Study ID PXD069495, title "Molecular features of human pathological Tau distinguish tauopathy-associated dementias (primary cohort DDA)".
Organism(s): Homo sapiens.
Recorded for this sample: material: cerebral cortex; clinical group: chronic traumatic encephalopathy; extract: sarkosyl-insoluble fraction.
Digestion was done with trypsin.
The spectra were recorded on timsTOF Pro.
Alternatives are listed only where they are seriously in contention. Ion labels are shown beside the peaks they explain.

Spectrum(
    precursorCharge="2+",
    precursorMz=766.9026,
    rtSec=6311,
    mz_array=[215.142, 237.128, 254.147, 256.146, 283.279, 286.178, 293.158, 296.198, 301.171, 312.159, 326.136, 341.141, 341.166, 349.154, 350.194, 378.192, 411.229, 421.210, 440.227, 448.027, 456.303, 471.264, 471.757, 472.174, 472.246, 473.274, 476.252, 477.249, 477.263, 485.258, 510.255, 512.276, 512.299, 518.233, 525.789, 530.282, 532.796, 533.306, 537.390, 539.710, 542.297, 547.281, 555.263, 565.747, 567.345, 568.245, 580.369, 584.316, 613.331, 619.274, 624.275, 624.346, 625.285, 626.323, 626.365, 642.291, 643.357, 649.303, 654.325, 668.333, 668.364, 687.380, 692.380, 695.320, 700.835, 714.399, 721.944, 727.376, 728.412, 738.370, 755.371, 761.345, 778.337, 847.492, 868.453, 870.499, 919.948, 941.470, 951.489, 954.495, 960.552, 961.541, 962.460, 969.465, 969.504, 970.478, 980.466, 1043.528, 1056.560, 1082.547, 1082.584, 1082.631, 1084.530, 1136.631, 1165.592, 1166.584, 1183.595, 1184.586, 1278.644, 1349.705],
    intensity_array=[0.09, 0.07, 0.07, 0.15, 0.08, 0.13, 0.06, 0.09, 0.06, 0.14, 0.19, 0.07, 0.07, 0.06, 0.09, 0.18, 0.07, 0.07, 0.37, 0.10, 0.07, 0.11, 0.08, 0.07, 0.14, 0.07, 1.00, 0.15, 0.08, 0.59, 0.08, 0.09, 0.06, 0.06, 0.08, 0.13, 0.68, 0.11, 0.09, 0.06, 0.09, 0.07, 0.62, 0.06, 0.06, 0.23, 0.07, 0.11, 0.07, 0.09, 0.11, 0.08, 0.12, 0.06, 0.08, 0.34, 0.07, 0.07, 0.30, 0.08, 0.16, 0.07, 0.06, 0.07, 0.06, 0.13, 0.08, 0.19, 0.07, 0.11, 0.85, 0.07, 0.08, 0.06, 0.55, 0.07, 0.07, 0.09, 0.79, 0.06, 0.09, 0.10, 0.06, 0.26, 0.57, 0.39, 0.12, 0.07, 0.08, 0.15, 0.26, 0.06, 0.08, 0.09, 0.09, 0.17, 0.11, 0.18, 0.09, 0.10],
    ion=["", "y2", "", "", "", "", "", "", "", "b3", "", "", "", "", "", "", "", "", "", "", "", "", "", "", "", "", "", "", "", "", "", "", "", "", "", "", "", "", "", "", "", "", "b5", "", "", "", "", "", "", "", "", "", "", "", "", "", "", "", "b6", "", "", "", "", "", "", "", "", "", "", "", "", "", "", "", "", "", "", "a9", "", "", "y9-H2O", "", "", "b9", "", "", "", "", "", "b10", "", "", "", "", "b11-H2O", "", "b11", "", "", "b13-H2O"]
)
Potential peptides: {"DVPWGVDSLITLAF": 0.80, "other": 0.20}
Neutral mass: 1531.791 Da